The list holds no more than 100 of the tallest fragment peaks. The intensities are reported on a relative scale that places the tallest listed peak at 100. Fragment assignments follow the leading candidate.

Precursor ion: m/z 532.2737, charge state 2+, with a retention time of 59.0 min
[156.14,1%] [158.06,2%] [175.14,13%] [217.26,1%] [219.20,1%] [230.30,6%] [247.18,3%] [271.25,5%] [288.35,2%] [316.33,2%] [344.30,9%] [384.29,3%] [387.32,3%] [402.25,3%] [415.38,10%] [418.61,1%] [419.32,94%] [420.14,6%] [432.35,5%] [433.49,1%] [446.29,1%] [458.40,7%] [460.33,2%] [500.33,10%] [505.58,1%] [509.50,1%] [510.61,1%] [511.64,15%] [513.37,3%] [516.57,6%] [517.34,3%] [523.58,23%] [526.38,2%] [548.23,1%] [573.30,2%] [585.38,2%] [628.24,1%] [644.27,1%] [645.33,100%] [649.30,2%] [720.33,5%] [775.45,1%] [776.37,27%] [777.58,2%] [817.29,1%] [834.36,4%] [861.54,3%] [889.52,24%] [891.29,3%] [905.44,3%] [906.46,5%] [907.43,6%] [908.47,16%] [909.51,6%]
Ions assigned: 175.14 (y1) | 419.32 (y3) | 649.30 (y5) | 720.33 (y6) | 344.30 (b1) | 415.38 (b2) | 645.33 (b4) | 776.37 (b5) | 889.52 (b6) | 158.06 (y1-NH3) | 271.25 (y2-NH3) | 402.25 (y3-NH3) | 513.37 (b3-NH3) | 387.32 (a2) | 861.54 (a6) | 523.58 (prec-H2O++) | 420.14 (y3 M+1)
Possible sequences:
  (+229.16)-NADDMLR - high
Modifications: a TMT 6/10/11-plex tag on the N-terminus
Monoisotopic mass: 1062.5331 Da
Precursor mass error: -0.2 ppm
Matched intensity: 72%
Cleavages seen: 5 of 6
Taxon: Paratrimastix pyriformis
Measured neutral mass: 1062.533 Da
Order taken from the database: none

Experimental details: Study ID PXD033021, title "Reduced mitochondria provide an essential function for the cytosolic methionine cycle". Species sampled: Paratrimastix pyriformis. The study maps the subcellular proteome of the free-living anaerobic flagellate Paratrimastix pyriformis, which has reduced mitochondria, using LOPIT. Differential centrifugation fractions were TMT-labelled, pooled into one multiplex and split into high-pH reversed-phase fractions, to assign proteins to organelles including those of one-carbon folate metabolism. The sample: material: cells; tmt channels: differential centrifugation subcellular fractions (LOPIT). Protease used: trypsin. Precursors were fragmented using CID; instrument: Orbitrap Fusion. Fragment m/z values are accurate only to about 0.5.